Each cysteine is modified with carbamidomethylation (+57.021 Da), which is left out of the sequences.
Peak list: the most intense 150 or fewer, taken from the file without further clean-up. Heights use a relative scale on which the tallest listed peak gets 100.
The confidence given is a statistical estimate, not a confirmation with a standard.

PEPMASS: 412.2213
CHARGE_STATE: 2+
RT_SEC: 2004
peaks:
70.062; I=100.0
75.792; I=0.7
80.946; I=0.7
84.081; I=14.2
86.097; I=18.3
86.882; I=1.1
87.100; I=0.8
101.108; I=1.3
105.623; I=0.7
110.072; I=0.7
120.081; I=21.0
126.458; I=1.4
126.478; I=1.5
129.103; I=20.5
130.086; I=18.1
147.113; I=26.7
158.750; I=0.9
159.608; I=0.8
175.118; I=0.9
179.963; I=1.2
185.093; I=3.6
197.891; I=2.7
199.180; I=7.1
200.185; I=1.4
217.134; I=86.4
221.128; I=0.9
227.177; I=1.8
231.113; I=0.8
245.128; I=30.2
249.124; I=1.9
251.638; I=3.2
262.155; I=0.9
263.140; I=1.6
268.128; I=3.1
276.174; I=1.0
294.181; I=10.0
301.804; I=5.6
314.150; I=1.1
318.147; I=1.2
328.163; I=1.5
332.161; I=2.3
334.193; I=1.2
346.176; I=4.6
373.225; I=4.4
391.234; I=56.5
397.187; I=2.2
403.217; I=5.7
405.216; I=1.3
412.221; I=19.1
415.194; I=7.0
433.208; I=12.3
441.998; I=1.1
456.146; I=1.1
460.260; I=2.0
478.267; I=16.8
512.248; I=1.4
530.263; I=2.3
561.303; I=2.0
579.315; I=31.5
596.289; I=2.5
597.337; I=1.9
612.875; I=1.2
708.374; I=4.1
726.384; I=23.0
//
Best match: PFTSPFK - 99%
Modified residues: none | Elemental formula: C41H58N8O10 | Error: +0.6 ppm | Explained intensity: 72% | Bonds covered: 6 of 6 | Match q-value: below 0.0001 | Organism: Sordaria macrospora | Precursor neutral mass: 822.428 Da
Fragment assignments:
84.081	imm. K-NH3
101.108	imm. K
120.081	imm. F
129.103	y1-H2O+
130.086	y1-NH3+
147.113	y1+
185.093	internal SP
217.134	a2+
221.128	internal FT-CO
231.113	internal FT-H2O
245.128	b2+
249.124	internal FT
294.181	y2+
314.150	internal SPF-H2O
328.163	b3-H2O+
332.161	internal SPF
346.176	b3+
373.225	y3-H2O+
391.234	y3+
403.217	prec-H2O++
405.216	a4+
412.221	prec++
415.194	b4-H2O+
433.208	b4+
460.260	y4-H2O+
478.267	y4+
512.248	b5-H2O+
530.263	b5+
561.303	y5-H2O+
579.315	y5+
708.374	y6-H2O+
726.384	y6+

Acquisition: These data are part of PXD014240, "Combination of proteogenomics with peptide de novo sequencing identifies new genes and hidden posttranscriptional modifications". Biological source: Sordaria macrospora. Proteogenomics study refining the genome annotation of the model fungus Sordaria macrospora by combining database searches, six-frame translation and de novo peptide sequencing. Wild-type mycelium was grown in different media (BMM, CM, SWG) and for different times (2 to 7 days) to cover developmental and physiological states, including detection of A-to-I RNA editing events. The sample: strain: R19027 (wild type); genotype: wild type; genome: PRJNA391581; material: mycelium; time: 7 days; medium: BMM liquid medium; method: trypsin digestion, pH 8. The digesting enzyme was trypsin.